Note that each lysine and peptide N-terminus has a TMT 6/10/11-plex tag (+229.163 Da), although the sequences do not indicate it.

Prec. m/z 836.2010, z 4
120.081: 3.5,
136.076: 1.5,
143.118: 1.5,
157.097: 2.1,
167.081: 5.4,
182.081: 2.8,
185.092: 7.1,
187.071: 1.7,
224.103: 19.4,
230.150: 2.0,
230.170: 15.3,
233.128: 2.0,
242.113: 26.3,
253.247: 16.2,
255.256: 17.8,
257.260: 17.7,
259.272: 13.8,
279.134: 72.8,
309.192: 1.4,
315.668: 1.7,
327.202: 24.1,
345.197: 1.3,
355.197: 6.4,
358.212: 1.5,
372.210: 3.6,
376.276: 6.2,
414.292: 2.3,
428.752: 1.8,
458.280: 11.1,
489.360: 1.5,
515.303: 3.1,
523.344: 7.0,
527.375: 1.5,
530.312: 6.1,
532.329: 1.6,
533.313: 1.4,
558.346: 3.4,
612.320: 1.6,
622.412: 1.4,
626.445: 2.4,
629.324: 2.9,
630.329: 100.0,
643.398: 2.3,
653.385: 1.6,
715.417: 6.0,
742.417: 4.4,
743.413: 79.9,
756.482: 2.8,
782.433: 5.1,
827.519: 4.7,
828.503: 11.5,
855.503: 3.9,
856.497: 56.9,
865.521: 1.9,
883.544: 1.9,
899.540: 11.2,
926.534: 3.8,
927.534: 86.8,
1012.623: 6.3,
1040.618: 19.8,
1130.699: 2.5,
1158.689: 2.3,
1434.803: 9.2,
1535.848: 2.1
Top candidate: DYKPPVFEEIGETNLDDVEAVFK
Probability correct: 90%
PTMs: only the fixed ones; Elemental formula: C145[13C]12H240N29[15N]3O47; Theoretical neutral mass: 3340.7687 Da; Precursor mass error: +1.8 ppm; Share of listed intensity explained: 9%; Bond coverage: 10 of 22; Protein: non-specific serine/threonine protein kinase (KIW84_020682, A0A9D4Y801); Protein positions: 271-293; Organism: Pisum sativum; Measured neutral mass: 3340.775 Da
Fragment assignments: immonium F 120.081, immonium Y 136.076, tag ion 230.170, b1 345.197, y1 376.276, y2 523.344, b5^2 530.312, y3 622.412, b7^2 653.385, b9^2 782.433, b3 865.521, a6 1130.699, b6 1158.689, b8 1434.803

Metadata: The sample was prepared from Lathyrus oleraceus subsp. oleraceus. Protein isolate from pea seeds, TMT labelling, fractionation into 8 fractions per plex, LC-MS/MS on Q Exactive. Protein cleavage by trypsin. The instrument used was Q Exactive.